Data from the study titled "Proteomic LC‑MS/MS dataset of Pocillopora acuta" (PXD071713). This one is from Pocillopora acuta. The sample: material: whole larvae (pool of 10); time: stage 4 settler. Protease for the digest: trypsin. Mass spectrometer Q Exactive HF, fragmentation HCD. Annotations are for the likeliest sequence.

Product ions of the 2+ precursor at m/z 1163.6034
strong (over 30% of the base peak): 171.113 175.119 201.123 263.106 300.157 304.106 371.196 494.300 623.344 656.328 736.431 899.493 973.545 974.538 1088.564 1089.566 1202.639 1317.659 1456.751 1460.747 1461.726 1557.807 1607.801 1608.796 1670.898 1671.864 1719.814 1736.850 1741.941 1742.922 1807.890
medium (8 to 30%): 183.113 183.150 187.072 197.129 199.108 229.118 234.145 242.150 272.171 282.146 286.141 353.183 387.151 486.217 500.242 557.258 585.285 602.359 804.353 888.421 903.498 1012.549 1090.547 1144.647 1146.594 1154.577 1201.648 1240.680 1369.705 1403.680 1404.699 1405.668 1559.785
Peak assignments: 234.145 y2, 494.300 y4, 623.344 y5, 736.431 y6, 899.493 y7, 1240.680 y10, 1369.705 y11, 1456.751 y12, 1557.807 y13, 1670.898 y14, 1741.941 y15, 171.113 b2, 585.285 b6, 656.328 b7, 286.141 int. VGE, 387.151 int. GEEA
Peptide: AVVGEEALTSEDLLYLEFLSK (99%)
Modifications: none
Monoisotopic mass: 2325.1992 Da
Precursor mass error: -3.0 ppm
Bond coverage: 12 of 20
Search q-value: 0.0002
Stretches of unproven order: A1-V2, V3-E6, D12-L14, F18-L19, S20-K21